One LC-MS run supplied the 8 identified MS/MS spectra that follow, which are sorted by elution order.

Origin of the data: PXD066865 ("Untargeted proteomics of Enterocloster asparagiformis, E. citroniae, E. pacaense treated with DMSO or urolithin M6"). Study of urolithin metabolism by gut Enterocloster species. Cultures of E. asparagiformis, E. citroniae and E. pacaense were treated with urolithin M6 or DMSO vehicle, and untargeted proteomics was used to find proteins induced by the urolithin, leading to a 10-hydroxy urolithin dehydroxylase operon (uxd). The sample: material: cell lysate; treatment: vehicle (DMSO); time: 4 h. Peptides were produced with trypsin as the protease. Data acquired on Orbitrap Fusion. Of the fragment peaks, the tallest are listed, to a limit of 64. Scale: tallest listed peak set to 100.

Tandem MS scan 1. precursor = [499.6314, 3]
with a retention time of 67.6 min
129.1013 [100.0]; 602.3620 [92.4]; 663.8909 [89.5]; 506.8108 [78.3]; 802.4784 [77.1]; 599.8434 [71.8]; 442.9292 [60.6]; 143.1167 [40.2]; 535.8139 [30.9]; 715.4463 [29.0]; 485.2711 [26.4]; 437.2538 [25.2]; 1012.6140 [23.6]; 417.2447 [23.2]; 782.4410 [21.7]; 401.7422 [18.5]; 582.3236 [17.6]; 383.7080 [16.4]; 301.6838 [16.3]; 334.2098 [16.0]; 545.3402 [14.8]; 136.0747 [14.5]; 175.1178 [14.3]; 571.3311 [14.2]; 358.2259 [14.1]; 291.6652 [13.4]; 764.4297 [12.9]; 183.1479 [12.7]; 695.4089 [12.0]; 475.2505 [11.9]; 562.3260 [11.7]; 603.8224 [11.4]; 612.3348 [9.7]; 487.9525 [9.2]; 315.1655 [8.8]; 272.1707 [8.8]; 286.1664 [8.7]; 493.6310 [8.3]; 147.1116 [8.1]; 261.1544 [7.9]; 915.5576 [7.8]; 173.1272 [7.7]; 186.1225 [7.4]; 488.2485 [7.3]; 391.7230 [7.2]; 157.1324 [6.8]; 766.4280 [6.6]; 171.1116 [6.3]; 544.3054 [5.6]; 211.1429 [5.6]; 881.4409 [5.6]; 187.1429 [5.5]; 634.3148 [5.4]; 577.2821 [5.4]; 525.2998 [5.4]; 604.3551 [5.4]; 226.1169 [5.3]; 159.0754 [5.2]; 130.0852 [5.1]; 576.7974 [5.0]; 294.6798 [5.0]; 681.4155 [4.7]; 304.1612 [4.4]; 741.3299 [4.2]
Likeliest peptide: GIKGEPISIGKLER, confident, 99%
Monoisotopic mass: 1495.8722 Da
Residues the ladder does not order: G1-I2
Identified fragments: a2 143.1167, b2 171.1116, y1 175.1178, PI-CO internal 183.1479, KG internal 186.1225, PI internal 211.1429, b6++ 291.6652, y5++ 301.6838, y2 304.1612, KGE internal 315.1655, y6++ 358.2259, b8++ 391.7230, y7++ 401.7422, y3 417.2447, y12+++ 442.9292, b5 485.2711, prec-H2O+++ 493.6310, y9++ 506.8108, y4 545.3402, y10-H2O++ 562.3260, y10++ 571.3311, b6 582.3236, y11++ 599.8434, y5 602.3620, y12++ 663.8909, b7 695.4089, y6 715.4463, b8-H2O 764.4297, b8 782.4410, y7 802.4784, y8 915.5576, y9 1012.6140

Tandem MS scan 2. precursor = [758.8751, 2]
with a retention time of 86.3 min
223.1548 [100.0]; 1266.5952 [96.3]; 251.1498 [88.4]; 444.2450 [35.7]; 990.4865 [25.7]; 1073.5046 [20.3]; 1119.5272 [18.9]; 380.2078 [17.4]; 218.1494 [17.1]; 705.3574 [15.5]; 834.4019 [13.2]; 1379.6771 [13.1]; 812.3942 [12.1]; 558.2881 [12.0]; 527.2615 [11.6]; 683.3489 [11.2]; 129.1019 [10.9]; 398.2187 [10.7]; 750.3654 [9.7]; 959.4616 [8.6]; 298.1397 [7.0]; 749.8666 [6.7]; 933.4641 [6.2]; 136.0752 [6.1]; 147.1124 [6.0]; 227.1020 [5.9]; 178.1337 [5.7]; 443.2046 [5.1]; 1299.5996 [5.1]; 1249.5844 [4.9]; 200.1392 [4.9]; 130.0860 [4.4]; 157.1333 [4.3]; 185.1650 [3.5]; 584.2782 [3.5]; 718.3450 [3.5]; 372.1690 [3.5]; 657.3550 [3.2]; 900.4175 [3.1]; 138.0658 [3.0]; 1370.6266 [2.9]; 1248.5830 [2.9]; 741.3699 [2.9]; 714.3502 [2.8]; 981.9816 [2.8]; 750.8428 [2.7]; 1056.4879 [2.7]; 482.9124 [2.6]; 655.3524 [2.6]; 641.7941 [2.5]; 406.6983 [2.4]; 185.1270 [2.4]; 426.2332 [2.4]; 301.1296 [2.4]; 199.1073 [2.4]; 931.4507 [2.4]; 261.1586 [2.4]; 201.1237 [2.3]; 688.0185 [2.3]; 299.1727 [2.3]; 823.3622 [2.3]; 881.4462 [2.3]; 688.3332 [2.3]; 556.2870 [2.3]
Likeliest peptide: HIFEGVEFNPEAK, confident, 99%
Monoisotopic mass: 1515.7358 Da
Residues the ladder does not order: P10-E11
Identified fragments: y1-H2O 129.1019, y1-NH3 130.0860, y1 147.1124, PE-CO internal 199.1073, y2-H2O 200.1392, y2-NH3 201.1237, y2 218.1494, a2 223.1548, PE internal 227.1020, b2 251.1498, IF internal 261.1586, PEA internal 298.1397, b3-H2O 380.2078, b3 398.2187, b7++ 406.6983, y4-H2O 426.2332, y4 444.2450, b4 527.2615, a5 556.2870, y5 558.2881, b5 584.2782, b11-NH3++ 641.7941, a6 655.3524, b6 683.3489, y6-NH3 688.3332, y6 705.3574, prec-H2O++ 749.8666, prec-NH3++ 750.3654, b7 812.3942, y7 834.4019, y8 933.4641, b8 959.4616, y9 990.4865, b9-NH3 1056.4879, b9 1073.5046, y10 1119.5272, y11-H2O 1248.5830, y11-NH3 1249.5844, y11 1266.5952, b11 1299.5996, b12 1370.6266, y12 1379.6771

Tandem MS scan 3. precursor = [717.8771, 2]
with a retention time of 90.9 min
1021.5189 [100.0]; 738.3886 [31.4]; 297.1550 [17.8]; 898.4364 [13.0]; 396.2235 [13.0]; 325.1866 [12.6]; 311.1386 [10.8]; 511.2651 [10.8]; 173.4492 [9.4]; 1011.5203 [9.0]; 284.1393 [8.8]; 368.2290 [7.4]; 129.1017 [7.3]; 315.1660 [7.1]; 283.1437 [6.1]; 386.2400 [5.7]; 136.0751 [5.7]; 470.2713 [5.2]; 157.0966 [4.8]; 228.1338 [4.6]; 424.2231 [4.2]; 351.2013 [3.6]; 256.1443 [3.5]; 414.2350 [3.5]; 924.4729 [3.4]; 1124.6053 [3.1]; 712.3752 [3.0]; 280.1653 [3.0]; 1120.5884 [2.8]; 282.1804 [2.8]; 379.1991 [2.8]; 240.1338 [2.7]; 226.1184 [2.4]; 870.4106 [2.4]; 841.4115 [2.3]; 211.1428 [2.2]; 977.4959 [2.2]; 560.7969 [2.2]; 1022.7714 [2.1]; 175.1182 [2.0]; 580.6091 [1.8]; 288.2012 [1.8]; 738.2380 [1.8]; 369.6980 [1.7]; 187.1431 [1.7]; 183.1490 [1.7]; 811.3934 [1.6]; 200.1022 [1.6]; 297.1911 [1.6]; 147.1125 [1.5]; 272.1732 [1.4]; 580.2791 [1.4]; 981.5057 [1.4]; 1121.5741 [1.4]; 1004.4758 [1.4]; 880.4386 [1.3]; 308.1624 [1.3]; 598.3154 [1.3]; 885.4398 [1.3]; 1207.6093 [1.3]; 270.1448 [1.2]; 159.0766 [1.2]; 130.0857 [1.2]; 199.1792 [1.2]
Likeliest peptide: GVASVPWPGNPTPR, confident, 99%
Monoisotopic mass: 1433.7415 Da
Residues the ladder does not order: G1-V2, P8-N10, P11-T12
Identified fragments: a2 129.1017, b2 157.0966, AS internal 159.0766, y1 175.1182, b3 228.1338, PW-CO internal 256.1443, y2 272.1732, PW internal 284.1393, b4-H2O 297.1550, b4 315.1660, y7++ 369.6980, a5 386.2400, b5-H2O 396.2235, b5 414.2350, y4 470.2713, y9++ 511.2651, y10++ 560.7969, y7 738.3886, y8 924.4729, y9 1021.5189, y10 1120.5884, y11 1207.6093

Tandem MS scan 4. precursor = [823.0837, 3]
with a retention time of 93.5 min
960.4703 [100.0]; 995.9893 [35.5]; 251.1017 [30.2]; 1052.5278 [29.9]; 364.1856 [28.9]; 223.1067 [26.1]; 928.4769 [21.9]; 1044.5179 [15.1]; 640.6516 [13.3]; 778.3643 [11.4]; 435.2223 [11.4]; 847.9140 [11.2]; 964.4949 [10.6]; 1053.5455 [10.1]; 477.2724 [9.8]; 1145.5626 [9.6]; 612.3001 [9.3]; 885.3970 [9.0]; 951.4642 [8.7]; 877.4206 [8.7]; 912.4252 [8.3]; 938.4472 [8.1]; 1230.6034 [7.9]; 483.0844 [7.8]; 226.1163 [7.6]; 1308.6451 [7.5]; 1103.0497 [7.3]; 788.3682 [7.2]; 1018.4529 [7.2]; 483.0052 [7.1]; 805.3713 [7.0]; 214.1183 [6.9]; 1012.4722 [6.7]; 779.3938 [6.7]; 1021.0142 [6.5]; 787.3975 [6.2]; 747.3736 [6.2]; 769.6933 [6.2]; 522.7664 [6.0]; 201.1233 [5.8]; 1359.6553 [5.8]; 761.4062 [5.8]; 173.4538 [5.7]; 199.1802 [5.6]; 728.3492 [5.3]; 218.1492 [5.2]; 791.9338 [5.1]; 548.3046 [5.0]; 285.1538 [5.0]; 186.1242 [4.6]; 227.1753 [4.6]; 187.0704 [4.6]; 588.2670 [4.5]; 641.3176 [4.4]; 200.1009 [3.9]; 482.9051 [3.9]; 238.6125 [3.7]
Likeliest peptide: SYILAPQGLTDGM[+15.9949]KVVSGDTAEAK, probable, 90%
Monoisotopic mass: 2466.2312 Da
Residues the ladder does not order: S1-Y2, P6-Q7, G8-D11, G12-V15, S17-E22, A23-K24
Identified fragments: IL-CO internal 199.1802, y2-NH3 201.1233, y2 218.1492, a2 223.1067, PQ internal 226.1163, IL internal 227.1753, b2 251.1017, b3 364.1856, b4 477.2724, b5 548.3046, PQGLTD internal 612.3001, y8 778.3643, b15-NH3++ 787.3975, y17++ 847.9140, y9 877.4206, y19-CH4SO++ 928.4769, y19-H2O++ 951.4642, y19++ 960.4703, y20++ 995.9893, y21++ 1052.5278, y13 1308.6451

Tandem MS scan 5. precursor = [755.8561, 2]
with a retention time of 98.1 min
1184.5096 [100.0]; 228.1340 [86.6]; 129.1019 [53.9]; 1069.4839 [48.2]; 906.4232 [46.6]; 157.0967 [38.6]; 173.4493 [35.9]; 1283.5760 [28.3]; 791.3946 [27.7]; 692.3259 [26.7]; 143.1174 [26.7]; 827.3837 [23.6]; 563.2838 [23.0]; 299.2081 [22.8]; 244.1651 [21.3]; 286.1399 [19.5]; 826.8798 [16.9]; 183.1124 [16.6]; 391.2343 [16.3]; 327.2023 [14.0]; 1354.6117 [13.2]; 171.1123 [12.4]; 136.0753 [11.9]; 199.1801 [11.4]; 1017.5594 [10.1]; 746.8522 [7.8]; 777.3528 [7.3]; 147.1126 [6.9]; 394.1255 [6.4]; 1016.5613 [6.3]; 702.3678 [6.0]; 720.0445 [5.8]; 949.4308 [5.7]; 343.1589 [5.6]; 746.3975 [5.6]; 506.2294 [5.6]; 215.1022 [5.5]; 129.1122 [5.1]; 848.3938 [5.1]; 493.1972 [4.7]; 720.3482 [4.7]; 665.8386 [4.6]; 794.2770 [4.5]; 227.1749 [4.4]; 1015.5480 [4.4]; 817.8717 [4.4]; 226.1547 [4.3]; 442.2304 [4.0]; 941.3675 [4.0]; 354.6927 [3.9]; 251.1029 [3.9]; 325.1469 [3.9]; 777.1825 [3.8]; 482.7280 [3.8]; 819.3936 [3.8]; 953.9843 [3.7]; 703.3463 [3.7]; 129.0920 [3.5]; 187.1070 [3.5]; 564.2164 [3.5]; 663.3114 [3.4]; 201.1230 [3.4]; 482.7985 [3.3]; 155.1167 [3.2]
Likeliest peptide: GVAVDYDVEGDFPK, confident, 99%
Monoisotopic mass: 1509.6987 Da
Residues the ladder does not order: G1-V2, G10-D11
Identified fragments: a2 129.1019, imm Y 136.0753, VA-CO internal 143.1174, y1 147.1126, b2 157.0967, VA internal 171.1123, VD-CO internal 187.1070, VD internal 215.1022, y2-H2O 226.1547, b3 228.1340, y2 244.1651, AVD internal 286.1399, a4 299.2081, b4 327.2023, y3 391.2343, DYD internal 394.1255, b5 442.2304, y5 563.2838, y6 692.3259, prec-H2O++ 746.8522, y7 791.3946, b8 819.3936, y8 906.4232, y9 1069.4839, y10 1184.5096, y11 1283.5760, y12 1354.6117

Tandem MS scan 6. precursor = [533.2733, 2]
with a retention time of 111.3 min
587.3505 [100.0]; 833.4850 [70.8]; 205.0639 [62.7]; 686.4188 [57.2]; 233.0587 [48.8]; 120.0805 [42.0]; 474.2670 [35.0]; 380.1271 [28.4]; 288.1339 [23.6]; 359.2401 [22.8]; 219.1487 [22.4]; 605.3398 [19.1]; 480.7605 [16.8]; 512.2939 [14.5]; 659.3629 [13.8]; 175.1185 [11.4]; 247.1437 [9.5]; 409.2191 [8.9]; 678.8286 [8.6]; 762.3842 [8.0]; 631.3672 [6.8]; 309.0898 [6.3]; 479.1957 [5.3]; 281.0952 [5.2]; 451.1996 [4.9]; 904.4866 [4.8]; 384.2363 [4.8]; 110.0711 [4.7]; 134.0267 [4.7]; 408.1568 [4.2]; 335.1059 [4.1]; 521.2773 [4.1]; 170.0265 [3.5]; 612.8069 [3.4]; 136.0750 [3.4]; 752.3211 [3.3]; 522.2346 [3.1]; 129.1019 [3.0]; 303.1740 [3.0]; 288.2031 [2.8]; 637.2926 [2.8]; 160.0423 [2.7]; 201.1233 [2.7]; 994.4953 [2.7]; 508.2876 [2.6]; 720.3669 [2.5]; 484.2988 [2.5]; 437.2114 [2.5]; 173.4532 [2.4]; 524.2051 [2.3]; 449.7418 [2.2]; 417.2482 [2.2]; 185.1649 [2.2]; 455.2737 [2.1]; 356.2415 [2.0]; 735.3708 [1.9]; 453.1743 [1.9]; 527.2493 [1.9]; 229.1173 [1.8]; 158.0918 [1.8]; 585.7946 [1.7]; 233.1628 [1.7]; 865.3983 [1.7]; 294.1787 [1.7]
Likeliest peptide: AC[+58.0055]FVLDAIR, probable, 90%
Identified fragments: imm F 120.0805, y1-NH3 158.0918, y1 175.1185, LD-CO internal 201.1233, a2 205.0639, FV-CO internal 219.1487, LD internal 229.1173, b2 233.0587, FV internal 247.1437, C[+58.0055]F-CO internal 281.0952, y2 288.2031, y5++ 294.1787, C[+58.0055]F internal 309.0898, y3 359.2401, b3 380.1271, C[+58.0055]FV internal 408.1568, y7++ 417.2482, a4 451.1996, y4 474.2670, b4 479.1957, y5 587.3505, y6 686.4188, y7 833.4850, y8 994.4953
Probably co-isolated: RGGIAGFIDAEHALDPVYAR [z=4] - b4 384.2363, y3 409.2191, b5 455.2737, y4 508.2876, b6 512.2939, y5 605.3398, b7 659.3629, y6 720.3669, y8 904.4866

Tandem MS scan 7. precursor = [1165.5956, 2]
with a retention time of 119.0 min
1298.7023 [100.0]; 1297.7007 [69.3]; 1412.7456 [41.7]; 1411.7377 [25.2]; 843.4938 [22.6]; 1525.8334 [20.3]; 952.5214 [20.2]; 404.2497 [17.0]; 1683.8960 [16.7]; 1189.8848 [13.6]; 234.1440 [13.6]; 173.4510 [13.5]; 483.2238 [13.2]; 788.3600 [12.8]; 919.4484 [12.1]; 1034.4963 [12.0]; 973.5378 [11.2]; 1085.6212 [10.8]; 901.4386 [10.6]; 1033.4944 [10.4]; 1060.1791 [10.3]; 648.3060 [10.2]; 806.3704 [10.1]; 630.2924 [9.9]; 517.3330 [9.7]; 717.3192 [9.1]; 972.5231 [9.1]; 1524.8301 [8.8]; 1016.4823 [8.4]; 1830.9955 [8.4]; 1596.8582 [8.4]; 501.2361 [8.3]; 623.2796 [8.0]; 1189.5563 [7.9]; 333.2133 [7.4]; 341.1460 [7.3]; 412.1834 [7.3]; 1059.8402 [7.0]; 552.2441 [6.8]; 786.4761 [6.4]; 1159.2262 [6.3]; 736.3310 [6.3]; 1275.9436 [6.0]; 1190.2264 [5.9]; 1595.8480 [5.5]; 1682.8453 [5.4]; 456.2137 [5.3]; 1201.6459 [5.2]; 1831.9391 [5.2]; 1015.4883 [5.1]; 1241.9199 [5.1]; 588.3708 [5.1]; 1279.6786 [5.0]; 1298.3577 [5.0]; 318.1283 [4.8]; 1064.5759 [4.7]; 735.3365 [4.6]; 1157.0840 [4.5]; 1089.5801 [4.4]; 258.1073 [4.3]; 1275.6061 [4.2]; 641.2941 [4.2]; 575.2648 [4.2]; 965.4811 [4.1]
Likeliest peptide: AAEGTAFSALNPDLEGPTALAVSK, confident, 99%
Monoisotopic mass: 2329.1802 Da
Residues the ladder does not order: A1-A6, P12-D13, P17-T18, S23-K24
Identified fragments: y2 234.1440, AEG internal 258.1073, y3 333.2133, y4 404.2497, b5-H2O 412.1834, b6-H2O 483.2238, b6 501.2361, y5 517.3330, y6 588.3708, b7-H2O 630.2924, b7 648.3060, b8-H2O 717.3192, b8 735.3365, y8 786.4761, b9-H2O 788.3600, b9 806.3704, y9 843.4938, b10-H2O 901.4386, b10 919.4484, y10 972.5231, b11-H2O 1015.4883, b11-NH3 1016.4823, b11 1033.4944, b11 isotope 1034.4963, y11 1085.6212, prec-NH3++ 1157.0840, y13-H2O 1279.6786, y13 1297.7007, y13 isotope 1298.7023, y14 1411.7377, y14 isotope 1412.7456, y15 1524.8301, y16 1595.8480, y16 isotope 1596.8582

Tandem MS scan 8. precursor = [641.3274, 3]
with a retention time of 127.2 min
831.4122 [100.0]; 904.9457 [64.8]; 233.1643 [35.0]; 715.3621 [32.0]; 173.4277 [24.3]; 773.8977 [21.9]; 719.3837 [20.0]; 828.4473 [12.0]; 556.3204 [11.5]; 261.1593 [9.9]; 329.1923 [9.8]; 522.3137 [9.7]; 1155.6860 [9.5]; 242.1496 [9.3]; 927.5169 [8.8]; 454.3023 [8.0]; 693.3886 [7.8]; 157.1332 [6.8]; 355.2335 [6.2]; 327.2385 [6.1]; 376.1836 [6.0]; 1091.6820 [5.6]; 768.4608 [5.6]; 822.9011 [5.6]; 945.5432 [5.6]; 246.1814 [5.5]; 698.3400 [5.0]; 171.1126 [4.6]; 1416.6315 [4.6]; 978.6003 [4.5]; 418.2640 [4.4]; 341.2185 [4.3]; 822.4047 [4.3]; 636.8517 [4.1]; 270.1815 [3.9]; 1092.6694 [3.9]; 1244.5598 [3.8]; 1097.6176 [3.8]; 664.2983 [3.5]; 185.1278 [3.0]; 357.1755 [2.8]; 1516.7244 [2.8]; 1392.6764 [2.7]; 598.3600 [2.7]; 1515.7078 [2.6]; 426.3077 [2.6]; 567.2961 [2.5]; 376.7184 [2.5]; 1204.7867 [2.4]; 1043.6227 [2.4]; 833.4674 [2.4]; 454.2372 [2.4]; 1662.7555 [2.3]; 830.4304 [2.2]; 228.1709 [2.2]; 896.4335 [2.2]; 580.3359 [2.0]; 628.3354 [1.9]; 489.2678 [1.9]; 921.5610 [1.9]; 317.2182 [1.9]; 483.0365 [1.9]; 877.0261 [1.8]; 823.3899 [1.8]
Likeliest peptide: IFDC[+58.0055]LNDIRNLETAVK, probable, 90%
Identified fragments: AV internal 171.1126, y2-H2O 228.1709, a2 233.1643, y2 246.1814, b2 261.1593, y3 317.2182, NLE internal 357.1755, b3 376.1836, y4 418.2640, y9++ 522.3137, y11-NH3++ 628.3354, y11++ 636.8517, y12++ 693.3886, y13++ 773.8977, y14-H2O++ 822.4047, y14-NH3++ 822.9011, y14++ 831.4122, y15-NH3++ 896.4335, y15++ 904.9457, y9 1043.6227